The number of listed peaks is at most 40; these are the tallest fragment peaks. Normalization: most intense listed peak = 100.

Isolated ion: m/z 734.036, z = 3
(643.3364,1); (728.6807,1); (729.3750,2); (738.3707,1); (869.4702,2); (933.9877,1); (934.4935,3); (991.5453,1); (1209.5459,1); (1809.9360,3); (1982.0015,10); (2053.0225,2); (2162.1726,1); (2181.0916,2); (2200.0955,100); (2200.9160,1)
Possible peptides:
#1 FADGPDEVHQLTVAK(lac)MELK, 35%
Neutral mass: 2199.086 Da
Ion assignments: 991.5453 [y8], 1809.9360 [y15], 933.9877 [y16^2], 1982.0015 [y17], 2053.0225 [y18], 1209.5459 [b11], 2200.0955 [precursor], 934.4935 [y16^2+i]

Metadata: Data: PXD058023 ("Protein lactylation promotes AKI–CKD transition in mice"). Derived from Mus musculus. The digest was prepared with trypsin. The peptides were measured on timsTOF Pro. The peak lists were processed by MaxQuant, which moves fragments of known charge to their 1+ m/z.